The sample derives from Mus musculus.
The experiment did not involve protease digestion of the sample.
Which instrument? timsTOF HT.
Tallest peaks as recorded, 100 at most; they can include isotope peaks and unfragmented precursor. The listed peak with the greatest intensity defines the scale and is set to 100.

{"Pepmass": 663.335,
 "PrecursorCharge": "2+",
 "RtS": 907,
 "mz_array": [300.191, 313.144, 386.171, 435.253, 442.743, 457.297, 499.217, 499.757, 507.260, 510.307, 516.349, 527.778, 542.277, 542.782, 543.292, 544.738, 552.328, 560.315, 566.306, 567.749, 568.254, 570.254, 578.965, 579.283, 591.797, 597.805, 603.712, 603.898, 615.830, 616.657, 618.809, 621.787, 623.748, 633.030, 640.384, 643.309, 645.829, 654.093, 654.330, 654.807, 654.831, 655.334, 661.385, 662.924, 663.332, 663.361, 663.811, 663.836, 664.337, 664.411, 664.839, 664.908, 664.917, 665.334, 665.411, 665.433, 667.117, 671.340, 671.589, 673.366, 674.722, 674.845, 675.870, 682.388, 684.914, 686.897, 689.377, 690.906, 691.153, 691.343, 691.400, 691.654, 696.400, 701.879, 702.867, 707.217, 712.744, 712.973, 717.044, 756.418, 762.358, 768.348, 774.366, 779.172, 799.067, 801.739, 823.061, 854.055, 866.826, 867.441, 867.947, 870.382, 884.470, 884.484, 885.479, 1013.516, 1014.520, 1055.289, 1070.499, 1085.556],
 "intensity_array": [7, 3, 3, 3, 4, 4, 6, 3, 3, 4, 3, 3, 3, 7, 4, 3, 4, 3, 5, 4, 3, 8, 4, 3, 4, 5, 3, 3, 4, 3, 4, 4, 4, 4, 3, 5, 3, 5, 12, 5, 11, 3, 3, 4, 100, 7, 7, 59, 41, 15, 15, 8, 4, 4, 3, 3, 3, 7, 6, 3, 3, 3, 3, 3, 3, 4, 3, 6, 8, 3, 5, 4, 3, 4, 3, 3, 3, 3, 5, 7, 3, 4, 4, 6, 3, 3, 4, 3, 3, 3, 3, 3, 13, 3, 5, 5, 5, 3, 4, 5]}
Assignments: [(300.19, "y3"), (756.42, "y6"), (884.47, "y8"), (442.74, "y8++"), (1013.52, "y9"), (507.26, "y9++"), (542.78, "y10++"), (499.22, "b5"), (570.25, "b6"), (870.38, "b8"), (618.81, "b11++"), (867.44, "y8-NH3"), (597.81, "y11-H2O++"), (654.33, "prec-H2O++"), (663.33, "prec++"), (654.83, "prec-H2O++ 13C"), (655.33, "prec-H2O++ 13C2"), (663.84, "prec++ 13C"), (664.34, "prec++ 13C2"), (664.84, "prec++ 13C3"), (885.48, "y8 13C"), (1014.52, "y9 13C")]
Proposed peptide: [Acetyl]-AQAEGAYHRPLA (0.99)
PTMs: acetylation on the N-terminus | Backbone bonds with an ion: 8 of 11 | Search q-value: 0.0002 | Protein match: Vesicle transport protein USE1 (Use1, Q9CQ56) | Position in protein: 2-13 | Neutral mass: 1324.655 Da | Order not fixed by the main ion series: A1-Q2, Y7-H8, P10-L11